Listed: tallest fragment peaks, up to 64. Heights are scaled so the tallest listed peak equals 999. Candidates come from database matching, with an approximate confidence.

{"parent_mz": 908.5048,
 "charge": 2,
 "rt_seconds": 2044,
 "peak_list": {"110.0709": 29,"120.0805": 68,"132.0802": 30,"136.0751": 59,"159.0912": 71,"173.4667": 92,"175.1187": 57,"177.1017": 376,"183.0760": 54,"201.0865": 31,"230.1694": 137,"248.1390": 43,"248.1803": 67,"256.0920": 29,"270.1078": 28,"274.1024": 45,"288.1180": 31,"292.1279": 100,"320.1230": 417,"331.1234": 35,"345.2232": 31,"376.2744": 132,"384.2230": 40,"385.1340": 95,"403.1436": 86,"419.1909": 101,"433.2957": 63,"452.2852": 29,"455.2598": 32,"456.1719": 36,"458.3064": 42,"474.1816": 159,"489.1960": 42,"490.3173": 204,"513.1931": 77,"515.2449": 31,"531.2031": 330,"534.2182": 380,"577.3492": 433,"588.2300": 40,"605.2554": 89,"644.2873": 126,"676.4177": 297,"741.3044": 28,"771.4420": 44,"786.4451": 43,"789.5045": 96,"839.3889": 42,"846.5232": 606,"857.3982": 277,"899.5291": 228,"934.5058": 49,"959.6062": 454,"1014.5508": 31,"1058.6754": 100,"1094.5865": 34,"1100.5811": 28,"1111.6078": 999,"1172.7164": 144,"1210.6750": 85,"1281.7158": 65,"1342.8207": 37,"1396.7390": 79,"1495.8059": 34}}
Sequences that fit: {"[Acetyl]-SASDAGLNVIGLVSGGK[TMT6plex]": "almost certain, 99%"}
Modifications: acetylation on the N-terminus and a TMT 6/10/11-plex tag on K17
Elemental formula: C75[13C]4H135N20[15N]O27
Error: +0.5 ppm
Share of listed intensity explained: 52%
Cleavages seen: 15 of 16
Source protein: Diphthine--ammonia ligase (CTHT_0009350, G0S0A7)
Taxon: Chaetomium thermophilum
Neutral mass: 1814.995 Da
Order not fixed by the main ion series: S1-A2
Assigned peaks:
ion	m/z
y7	846.5232
y8	959.6062
y4	577.3492
b6	531.2031
y5	676.4177
b9	857.3982
y3	490.3173
b5	474.1816
y10	1172.7164
whole tag	230.1694
y1	376.2744
b7	644.2873
y9	1058.6754
y6	789.5045
b4-H2O	385.1340
b4	403.1436
b6-H2O	513.1931
y2	433.2957
b2-H2O	183.0760
internal ASD	274.1024
b9-H2O	839.3889
internal GLNV	384.2230
y12	1342.8207
b5-H2O	456.1719
internal SDAG	331.1234
b2	201.0865
b3	288.1180
internal ASD-H2O	256.0920
b3-H2O	270.1078
b8-NH3	741.3044

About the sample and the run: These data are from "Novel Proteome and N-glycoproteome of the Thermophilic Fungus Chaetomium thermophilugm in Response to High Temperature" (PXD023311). Sample organism: Thermochaetoides thermophila. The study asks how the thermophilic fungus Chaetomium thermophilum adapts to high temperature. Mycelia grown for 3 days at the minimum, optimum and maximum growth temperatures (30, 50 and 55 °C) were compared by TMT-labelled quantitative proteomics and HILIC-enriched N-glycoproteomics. Digestion protease: trypsin. Fragmentation: HCD; instrument: Q Exactive Plus.